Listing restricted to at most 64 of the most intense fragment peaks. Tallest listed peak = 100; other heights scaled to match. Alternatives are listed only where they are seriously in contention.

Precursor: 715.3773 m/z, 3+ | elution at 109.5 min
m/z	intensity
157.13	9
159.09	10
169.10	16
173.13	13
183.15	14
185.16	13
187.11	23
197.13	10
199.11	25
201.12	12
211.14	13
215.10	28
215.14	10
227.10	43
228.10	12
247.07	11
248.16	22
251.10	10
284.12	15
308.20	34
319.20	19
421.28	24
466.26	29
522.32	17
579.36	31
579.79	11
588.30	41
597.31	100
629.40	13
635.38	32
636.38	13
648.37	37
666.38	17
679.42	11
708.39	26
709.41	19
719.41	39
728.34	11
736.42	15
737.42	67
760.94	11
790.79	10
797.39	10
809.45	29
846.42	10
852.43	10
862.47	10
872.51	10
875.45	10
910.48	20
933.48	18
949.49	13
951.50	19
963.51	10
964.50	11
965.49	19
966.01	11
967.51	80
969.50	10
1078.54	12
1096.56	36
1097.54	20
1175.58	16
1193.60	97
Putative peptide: VDPPILTGSAPEGTTELFATK, 99%
Chemical formula: C96H154N22O33 | Calculated monoisotopic mass: 2143.1049 Da | Share of listed intensity explained: 65% | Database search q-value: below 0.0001 | Residues whose order the peaks leave open: V1-D2, P3-L6, G8-A10, T20-K21
Fragment annotation:
157.13	9	?
159.09	10	?
169.10	16	int AP
173.13	13	?
183.15	14	int PI-CO
185.16	13	?
187.11	23	a2
197.13	10	int LT-H2O
199.11	25	int PE-CO
201.12	12	?
211.14	13	int PI
215.10	28	b2
215.14	10	int LT
227.10	43	int PE
228.10	12	?
247.07	11	?
248.16	22	y2
251.10	10	?
284.12	15	int PEG
308.20	34	int PPI
319.20	19	y3
421.28	24	int PPIL
466.26	29	y4
522.32	17	?
579.36	31	y5
579.79	11	?
588.30	41	y11-H2O++
597.31	100	y11++
629.40	13	?
635.38	32	b6
636.38	13	?
648.37	37	?
666.38	17	?
679.42	11	?
708.39	26	y6
709.41	19	?
719.41	39	?
728.34	11	?
736.42	15	b7
737.42	67	?
760.94	11	?
790.79	10	?
797.39	10	?
809.45	29	y7
846.42	10	?
852.43	10	?
862.47	10	b9-H2O
872.51	10	?
875.45	10	?
910.48	20	y8
933.48	18	?
949.49	13	y9-H2O
951.50	19	b10
963.51	10	?
964.50	11	?
965.49	19	y19++
966.01	11	?
967.51	80	y9
969.50	10	?
1078.54	12	y10-H2O
1096.56	36	y10
1097.54	20	?
1175.58	16	y11-H2O
1193.60	97	y11

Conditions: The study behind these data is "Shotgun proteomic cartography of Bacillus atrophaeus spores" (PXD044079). Organism of origin: Bacillus atrophaeus ATCC 9372. Shotgun proteomics was used to catalogue the proteome of Bacillus atrophaeus spores, a biological indicator used to test decontamination procedures. Four spore protein samples were analysed. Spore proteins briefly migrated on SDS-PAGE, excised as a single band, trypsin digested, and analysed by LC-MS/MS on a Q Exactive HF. The peptides come from proteins digested with trypsin. Note that the instrument was Q Exactive HF.